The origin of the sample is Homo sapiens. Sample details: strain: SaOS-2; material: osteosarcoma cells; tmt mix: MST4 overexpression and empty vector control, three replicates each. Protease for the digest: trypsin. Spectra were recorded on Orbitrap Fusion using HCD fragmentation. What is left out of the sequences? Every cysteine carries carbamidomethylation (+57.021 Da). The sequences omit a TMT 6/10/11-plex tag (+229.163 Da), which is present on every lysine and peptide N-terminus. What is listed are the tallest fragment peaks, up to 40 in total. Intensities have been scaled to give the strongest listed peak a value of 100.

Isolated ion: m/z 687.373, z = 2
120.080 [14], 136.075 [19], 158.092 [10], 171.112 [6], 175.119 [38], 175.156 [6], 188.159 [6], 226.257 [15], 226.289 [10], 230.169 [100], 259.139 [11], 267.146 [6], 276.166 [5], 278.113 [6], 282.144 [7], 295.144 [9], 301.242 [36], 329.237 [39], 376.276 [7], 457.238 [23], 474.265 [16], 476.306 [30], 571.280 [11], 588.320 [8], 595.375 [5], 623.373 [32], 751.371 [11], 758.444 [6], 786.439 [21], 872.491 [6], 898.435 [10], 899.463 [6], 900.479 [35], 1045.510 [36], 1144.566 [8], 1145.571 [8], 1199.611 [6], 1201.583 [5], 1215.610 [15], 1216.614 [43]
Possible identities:
- VFFYNPTTR - near certain, 99%
Modifications: only the fixed ones
Chemical formula: C63[13C]4H97N14[15N]O16
Calculated mass: 1372.7342 Da
Explained intensity: 76%
From protein: Transcription elongation regulator 1 (TCERG1, O14776)
Position in protein: 544-552
Taxon: Homo sapiens
Neutral mass: 1372.731 Da
Residues whose order the peaks leave open: P6-T7
Annotated peaks:
175.119 → y1
276.166 → y2
474.265 → y4
751.371 → y6
898.435 → y7
1045.510 → y8
329.237 → b1
476.306 → b2
623.373 → b3
786.439 → b4
900.479 → b5
158.092 → y1-NH3
259.139 → y2-NH3
457.238 → y4-NH3
571.280 → y5-NH3
301.242 → a1
595.375 → a3
758.444 → a4
267.146 → int FF-CO
278.113 → int YN
295.144 → int FF
120.080 → F immonium
136.075 → Y immonium
230.169 → cleaved tag